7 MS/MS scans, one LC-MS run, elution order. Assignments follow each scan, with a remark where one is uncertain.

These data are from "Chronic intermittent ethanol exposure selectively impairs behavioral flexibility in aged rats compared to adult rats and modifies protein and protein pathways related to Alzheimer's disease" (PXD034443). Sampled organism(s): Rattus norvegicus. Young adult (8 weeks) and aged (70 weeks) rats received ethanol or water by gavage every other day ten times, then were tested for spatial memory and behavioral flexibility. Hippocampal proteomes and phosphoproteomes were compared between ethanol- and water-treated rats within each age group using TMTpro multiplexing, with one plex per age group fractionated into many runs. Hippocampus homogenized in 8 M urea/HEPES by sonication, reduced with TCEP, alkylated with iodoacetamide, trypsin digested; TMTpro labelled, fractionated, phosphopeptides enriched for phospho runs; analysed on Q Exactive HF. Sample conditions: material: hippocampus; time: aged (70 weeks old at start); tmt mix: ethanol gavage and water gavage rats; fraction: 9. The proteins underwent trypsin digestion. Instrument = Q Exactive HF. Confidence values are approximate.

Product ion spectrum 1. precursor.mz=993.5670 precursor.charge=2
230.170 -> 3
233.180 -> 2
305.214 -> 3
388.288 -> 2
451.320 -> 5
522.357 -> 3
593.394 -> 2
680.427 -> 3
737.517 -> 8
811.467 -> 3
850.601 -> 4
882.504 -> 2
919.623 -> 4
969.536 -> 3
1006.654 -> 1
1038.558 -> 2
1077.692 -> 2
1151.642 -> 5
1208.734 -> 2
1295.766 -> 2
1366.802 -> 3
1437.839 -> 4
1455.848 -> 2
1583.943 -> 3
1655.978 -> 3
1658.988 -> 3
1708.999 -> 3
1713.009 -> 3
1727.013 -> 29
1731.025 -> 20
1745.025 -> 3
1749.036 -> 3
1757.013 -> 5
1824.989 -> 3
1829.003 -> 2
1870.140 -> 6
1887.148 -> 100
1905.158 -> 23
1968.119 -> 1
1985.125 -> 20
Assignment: (+304.21)-K(+304.21)LS(+79.97)SAMSAAK(+304.21)
Chance of being right: 98%
Monoisotopic mass: 1985.1202 Da
Error: -0.4 ppm
Residues the ladder does not order: none
Fragment assignments:
230.170 -> 3 = unassigned
233.180 -> 2 = unassigned
305.214 -> 3 = whole tag
388.288 -> 2 = unassigned
451.320 -> 5 = y1
522.357 -> 3 = y2
593.394 -> 2 = y3
680.427 -> 3 = y4
737.517 -> 8 = b1
811.467 -> 3 = y5
850.601 -> 4 = b2
882.504 -> 2 = y6
919.623 -> 4 = b3-98
969.536 -> 3 = y7
1006.654 -> 1 = b4-98
1038.558 -> 2 = y8-98
1077.692 -> 2 = b5-98
1151.642 -> 5 = y9-98
1208.734 -> 2 = b6-98
1295.766 -> 2 = b7-98
1366.802 -> 3 = b8-98
1437.839 -> 4 = b9-98
1455.848 -> 2 = unassigned
1583.943 -> 3 = unassigned
1655.978 -> 3 = unassigned
1658.988 -> 3 = unassigned
1708.999 -> 3 = unassigned
1713.009 -> 3 = unassigned
1727.013 -> 29 = unassigned
1731.025 -> 20 = unassigned
1745.025 -> 3 = unassigned
1749.036 -> 3 = unassigned
1757.013 -> 5 = unassigned
1824.989 -> 3 = unassigned
1829.003 -> 2 = unassigned
1870.140 -> 6 = unassigned
1887.148 -> 100 = unassigned
1905.158 -> 23 = unassigned
1968.119 -> 1 = unassigned
1985.125 -> 20 = unassigned

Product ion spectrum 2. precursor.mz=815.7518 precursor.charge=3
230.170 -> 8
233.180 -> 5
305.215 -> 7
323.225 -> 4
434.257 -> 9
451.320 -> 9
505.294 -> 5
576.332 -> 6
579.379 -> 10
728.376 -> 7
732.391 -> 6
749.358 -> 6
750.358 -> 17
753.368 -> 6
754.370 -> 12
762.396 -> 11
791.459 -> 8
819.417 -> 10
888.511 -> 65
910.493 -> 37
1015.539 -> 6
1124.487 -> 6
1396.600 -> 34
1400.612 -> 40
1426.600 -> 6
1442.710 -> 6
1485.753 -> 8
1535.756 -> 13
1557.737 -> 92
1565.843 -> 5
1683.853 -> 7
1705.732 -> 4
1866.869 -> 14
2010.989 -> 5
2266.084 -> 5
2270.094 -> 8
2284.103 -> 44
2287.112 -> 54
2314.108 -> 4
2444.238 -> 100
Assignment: (+304.21)-EAAGEGPVLYEDPPDQK(+304.21) + a sodium ion in place of a proton (+21.982 Da) (site open)
Chance of being right: 90%
Fragment assignments:
230.170 -> 8 = unassigned
233.180 -> 5 = unassigned
305.215 -> 7 = whole tag
323.225 -> 4 = unassigned
434.257 -> 9 = b1
451.320 -> 9 = y1
505.294 -> 5 = b2
576.332 -> 6 = b3
579.379 -> 10 = y2
728.376 -> 7 = unassigned
732.391 -> 6 = unassigned
749.358 -> 6 = unassigned
750.358 -> 17 = unassigned
753.368 -> 6 = unassigned
754.370 -> 12 = unassigned
762.396 -> 11 = b5
791.459 -> 8 = y4
819.417 -> 10 = b6
888.511 -> 65 = y5
910.493 -> 37 = unassigned
1015.539 -> 6 = b8
1124.487 -> 6 = unassigned
1396.600 -> 34 = unassigned
1400.612 -> 40 = unassigned
1426.600 -> 6 = unassigned
1442.710 -> 6 = b11
1485.753 -> 8 = unassigned
1535.756 -> 13 = unassigned
1557.737 -> 92 = b12
1565.843 -> 5 = unassigned
1683.853 -> 7 = y12
1705.732 -> 4 = unassigned
1866.869 -> 14 = b15
2010.989 -> 5 = unassigned
2266.084 -> 5 = unassigned
2270.094 -> 8 = unassigned
2284.103 -> 44 = unassigned
2287.112 -> 54 = unassigned
2314.108 -> 4 = unassigned
2444.238 -> 100 = unassigned

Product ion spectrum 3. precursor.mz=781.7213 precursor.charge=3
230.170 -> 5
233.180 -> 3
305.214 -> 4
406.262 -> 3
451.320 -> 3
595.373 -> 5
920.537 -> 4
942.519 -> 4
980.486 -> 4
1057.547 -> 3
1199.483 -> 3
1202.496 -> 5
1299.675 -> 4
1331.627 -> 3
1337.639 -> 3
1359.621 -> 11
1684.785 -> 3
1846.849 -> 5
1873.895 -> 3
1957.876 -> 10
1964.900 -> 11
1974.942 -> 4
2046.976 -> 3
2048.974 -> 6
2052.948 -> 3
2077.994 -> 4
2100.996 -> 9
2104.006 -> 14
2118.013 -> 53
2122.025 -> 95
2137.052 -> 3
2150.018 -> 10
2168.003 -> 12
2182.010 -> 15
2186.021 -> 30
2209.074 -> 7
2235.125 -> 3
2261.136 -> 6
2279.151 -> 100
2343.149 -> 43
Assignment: (+304.21)-TTTNEELEDM(+15.99)LESGK(+304.21) with a sodium ion in place of a proton (+21.982 Da); the site is not settled
Chance of being right: 40%
Also possible: another sequence or form (60%)
Fragment assignments:
230.170 -> 5 = unassigned
233.180 -> 3 = unassigned
305.214 -> 4 = whole tag
406.262 -> 3 = b1
451.320 -> 3 = y1
595.373 -> 5 = y3
920.537 -> 4 = y6-64
942.519 -> 4 = unassigned
980.486 -> 4 = b6
1057.547 -> 3 = y7-64
1199.483 -> 3 = unassigned
1202.496 -> 5 = unassigned
1299.675 -> 4 = y9-64
1331.627 -> 3 = a9
1337.639 -> 3 = unassigned
1359.621 -> 11 = b9
1684.785 -> 3 = b12-64
1846.849 -> 5 = unassigned
1873.895 -> 3 = y14-64
1957.876 -> 10 = unassigned
1964.900 -> 11 = unassigned
1974.942 -> 4 = unassigned
2046.976 -> 3 = unassigned
2048.974 -> 6 = unassigned
2052.948 -> 3 = unassigned
2077.994 -> 4 = unassigned
2100.996 -> 9 = unassigned
2104.006 -> 14 = unassigned
2118.013 -> 53 = unassigned
2122.025 -> 95 = unassigned
2137.052 -> 3 = unassigned
2150.018 -> 10 = unassigned
2168.003 -> 12 = unassigned
2182.010 -> 15 = unassigned
2186.021 -> 30 = unassigned
2209.074 -> 7 = unassigned
2235.125 -> 3 = unassigned
2261.136 -> 6 = unassigned
2279.151 -> 100 = unassigned
2343.149 -> 43 = prec

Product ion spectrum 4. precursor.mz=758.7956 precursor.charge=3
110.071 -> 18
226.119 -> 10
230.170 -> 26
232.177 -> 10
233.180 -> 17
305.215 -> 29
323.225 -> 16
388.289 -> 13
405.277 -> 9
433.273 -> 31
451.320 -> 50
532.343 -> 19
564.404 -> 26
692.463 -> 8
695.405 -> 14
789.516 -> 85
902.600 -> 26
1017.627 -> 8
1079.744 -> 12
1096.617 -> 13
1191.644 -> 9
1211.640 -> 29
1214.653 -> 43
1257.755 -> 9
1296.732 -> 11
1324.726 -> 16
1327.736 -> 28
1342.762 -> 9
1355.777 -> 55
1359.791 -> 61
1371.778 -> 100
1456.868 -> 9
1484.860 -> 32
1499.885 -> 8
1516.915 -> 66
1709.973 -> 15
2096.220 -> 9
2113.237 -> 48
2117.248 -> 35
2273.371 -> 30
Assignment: (+304.21)-QVYK(+304.21)EDLPQLK(+304.21) as its M+1 isotope
Chance of being right: 99%
Monoisotopic mass: 2272.3613 Da
Residues the ladder does not order: K4-E5
Fragment assignments:
110.071 -> 18 = unassigned
226.119 -> 10 = unassigned
230.170 -> 26 = unassigned
232.177 -> 10 = unassigned
233.180 -> 17 = unassigned
305.215 -> 29 = whole tag
323.225 -> 16 = unassigned
388.289 -> 13 = unassigned
405.277 -> 9 = a1
433.273 -> 31 = b1
451.320 -> 50 = y1
532.343 -> 19 = b2
564.404 -> 26 = y2
692.463 -> 8 = y3
695.405 -> 14 = b3
789.516 -> 85 = y4
902.600 -> 26 = y5
1017.627 -> 8 = y6
1079.744 -> 12 = unassigned
1096.617 -> 13 = unassigned
1191.644 -> 9 = unassigned
1211.640 -> 29 = unassigned
1214.653 -> 43 = unassigned
1257.755 -> 9 = unassigned
1296.732 -> 11 = unassigned
1324.726 -> 16 = unassigned
1327.736 -> 28 = unassigned
1342.762 -> 9 = unassigned
1355.777 -> 55 = unassigned
1359.791 -> 61 = unassigned
1371.778 -> 100 = b6
1456.868 -> 9 = a7
1484.860 -> 32 = b7
1499.885 -> 8 = unassigned
1516.915 -> 66 = unassigned
1709.973 -> 15 = b9
2096.220 -> 9 = unassigned
2113.237 -> 48 = unassigned
2117.248 -> 35 = unassigned
2273.371 -> 30 = prec

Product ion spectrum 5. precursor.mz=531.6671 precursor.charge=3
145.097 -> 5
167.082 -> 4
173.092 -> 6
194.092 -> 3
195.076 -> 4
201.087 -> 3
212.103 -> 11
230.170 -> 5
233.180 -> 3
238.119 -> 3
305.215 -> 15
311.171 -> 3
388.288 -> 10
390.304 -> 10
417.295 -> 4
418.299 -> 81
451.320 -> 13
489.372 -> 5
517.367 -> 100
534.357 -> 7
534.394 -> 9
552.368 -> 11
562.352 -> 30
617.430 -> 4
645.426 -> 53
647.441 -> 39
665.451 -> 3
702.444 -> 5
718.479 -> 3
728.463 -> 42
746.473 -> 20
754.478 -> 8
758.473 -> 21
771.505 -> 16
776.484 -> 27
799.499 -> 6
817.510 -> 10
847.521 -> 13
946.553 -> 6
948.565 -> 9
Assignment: (+304.21)-LVQTAELT(-18.01)K(+304.21)
Chance of being right: 75%
Also possible: another sequence or form (25%)
Fragment assignments:
145.097 -> 5 = internal TA-28
167.082 -> 4 = unassigned
173.092 -> 6 = internal TA
194.092 -> 3 = unassigned
195.076 -> 4 = unassigned
201.087 -> 3 = internal AE
212.103 -> 11 = unassigned
230.170 -> 5 = unassigned
233.180 -> 3 = unassigned
238.119 -> 3 = unassigned
305.215 -> 15 = whole tag
311.171 -> 3 = unassigned
388.288 -> 10 = unassigned
390.304 -> 10 = a1
417.295 -> 4 = unassigned
418.299 -> 81 = b1
451.320 -> 13 = y1
489.372 -> 5 = a2
517.367 -> 100 = b2
534.357 -> 7 = y2
534.394 -> 9 = unassigned
552.368 -> 11 = unassigned
562.352 -> 30 = unassigned
617.430 -> 4 = a3
645.426 -> 53 = b3
647.441 -> 39 = y3
665.451 -> 3 = unassigned
702.444 -> 5 = unassigned
718.479 -> 3 = a4
728.463 -> 42 = b4-18
746.473 -> 20 = b4
754.478 -> 8 = unassigned
758.473 -> 21 = y4-18
771.505 -> 16 = unassigned
776.484 -> 27 = y4
799.499 -> 6 = b5-18
817.510 -> 10 = b5
847.521 -> 13 = y5
946.553 -> 6 = b6
948.565 -> 9 = y6

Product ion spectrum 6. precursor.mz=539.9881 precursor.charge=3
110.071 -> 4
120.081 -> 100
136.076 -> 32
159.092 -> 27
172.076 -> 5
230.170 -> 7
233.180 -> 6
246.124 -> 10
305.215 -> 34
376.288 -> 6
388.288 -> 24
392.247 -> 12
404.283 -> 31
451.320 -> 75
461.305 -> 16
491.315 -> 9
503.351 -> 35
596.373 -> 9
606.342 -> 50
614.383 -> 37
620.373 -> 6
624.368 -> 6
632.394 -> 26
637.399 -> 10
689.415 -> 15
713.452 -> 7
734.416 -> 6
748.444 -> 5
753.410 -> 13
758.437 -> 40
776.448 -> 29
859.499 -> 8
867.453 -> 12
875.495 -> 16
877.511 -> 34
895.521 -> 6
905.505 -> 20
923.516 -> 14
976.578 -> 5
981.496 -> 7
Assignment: no reliable match

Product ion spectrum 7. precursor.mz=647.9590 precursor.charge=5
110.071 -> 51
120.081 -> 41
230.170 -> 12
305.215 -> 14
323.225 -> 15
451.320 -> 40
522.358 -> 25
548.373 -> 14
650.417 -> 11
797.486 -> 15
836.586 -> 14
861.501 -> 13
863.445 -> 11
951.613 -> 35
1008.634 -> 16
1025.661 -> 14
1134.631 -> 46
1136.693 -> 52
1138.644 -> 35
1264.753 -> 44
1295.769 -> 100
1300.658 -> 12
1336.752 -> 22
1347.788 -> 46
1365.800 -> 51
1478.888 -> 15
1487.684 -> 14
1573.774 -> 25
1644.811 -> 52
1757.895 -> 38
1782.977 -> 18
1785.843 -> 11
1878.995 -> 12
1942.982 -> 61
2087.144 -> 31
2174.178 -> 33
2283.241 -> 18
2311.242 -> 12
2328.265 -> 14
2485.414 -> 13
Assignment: (+304.21)-K(+304.21)VDGQQTIIAC(+57.02)IESHQFQAK(+304.21) + a sodium ion in place of a proton (+21.982 Da) (site open)
Chance of being right: 90%
Fragment assignments:
110.071 -> 51 = imm. H
120.081 -> 41 = imm. F
230.170 -> 12 = unassigned
305.215 -> 14 = whole tag
323.225 -> 15 = unassigned
451.320 -> 40 = y1
522.358 -> 25 = y2
548.373 -> 14 = unassigned
650.417 -> 11 = y3
797.486 -> 15 = y4
836.586 -> 14 = b2
861.501 -> 13 = unassigned
863.445 -> 11 = unassigned
951.613 -> 35 = b3
1008.634 -> 16 = b4
1025.661 -> 14 = unassigned
1134.631 -> 46 = unassigned
1136.693 -> 52 = b5
1138.644 -> 35 = unassigned
1264.753 -> 44 = b6
1295.769 -> 100 = unassigned
1300.658 -> 12 = y8
1336.752 -> 22 = unassigned
1347.788 -> 46 = b7-18
1365.800 -> 51 = b7
1478.888 -> 15 = b8
1487.684 -> 14 = unassigned
1573.774 -> 25 = y10
1644.811 -> 52 = y11
1757.895 -> 38 = y12
1782.977 -> 18 = unassigned
1785.843 -> 11 = unassigned
1878.995 -> 12 = unassigned
1942.982 -> 61 = unassigned
2087.144 -> 31 = b13
2174.178 -> 33 = b14
2283.241 -> 18 = a15
2311.242 -> 12 = b15
2328.265 -> 14 = unassigned
2485.414 -> 13 = unassigned